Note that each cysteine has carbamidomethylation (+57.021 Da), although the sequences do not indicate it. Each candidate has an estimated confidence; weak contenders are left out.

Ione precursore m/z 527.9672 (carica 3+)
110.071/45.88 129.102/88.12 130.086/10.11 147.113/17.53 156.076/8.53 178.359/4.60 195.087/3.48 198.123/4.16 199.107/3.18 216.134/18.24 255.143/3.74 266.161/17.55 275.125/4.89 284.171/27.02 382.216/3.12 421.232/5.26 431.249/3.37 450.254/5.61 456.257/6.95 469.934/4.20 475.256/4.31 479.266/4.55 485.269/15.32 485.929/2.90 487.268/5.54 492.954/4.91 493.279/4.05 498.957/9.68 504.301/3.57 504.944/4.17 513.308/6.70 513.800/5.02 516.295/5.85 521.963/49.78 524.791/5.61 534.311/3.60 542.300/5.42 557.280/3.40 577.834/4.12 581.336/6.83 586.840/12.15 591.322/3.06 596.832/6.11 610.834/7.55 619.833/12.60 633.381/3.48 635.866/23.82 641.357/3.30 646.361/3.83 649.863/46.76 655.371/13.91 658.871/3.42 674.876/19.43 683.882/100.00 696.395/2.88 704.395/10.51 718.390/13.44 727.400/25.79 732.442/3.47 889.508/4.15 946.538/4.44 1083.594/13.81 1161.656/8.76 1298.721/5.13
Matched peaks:
147.11	y(1) +K
284.17	y(2) +H
421.23	y(3) +H
534.31	y(4) +I
633.38	y(5) +V
732.44	y(6) +V
513.31	y(8)^2 +HR
586.84	y(9)^2 +F
655.37	y(10)^2 +H
683.88	y(11)^2 +G
456.26	y(11)^3
498.96	y(12)^3 +K
216.13	b(2) +SK
557.28	b(5) +GHF
475.26	b(8)^2 +HRV
524.79	b(9)^2 +V
1161.66	b(10) +I
581.34	b(10)^2
1298.72	b(11) +H
649.86	b(11)^2
718.39	b(12)^2 +H
129.10	y(1)-H2O
130.09	y(1)-NH3
266.16	y(2)-H2O
198.12	b(2)-H2O
199.11	b(2)-NH3
255.14	b(3)-H2O
641.36	b(11)-NH3^2
521.96	p-H2O^3
195.09	internal GH
275.13	internal HH
110.07	Imm-H
First choice: SKGHFHRVVIHHK - secure
Mods: none
Elemental formula: C72H112N26O15
Calculated mass: 1580.8800 Da
Precursor error: -0.2 ppm
Intensity explained: 70%
Organism: Homo sapiens
Measured neutral mass: 1580.880 Da
Residues whose order the peaks leave open: H6-R7

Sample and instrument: Sampled organism(s): Homo sapiens. The protease used was trypsin. The instrument used was Orbitrap Fusion Lumos.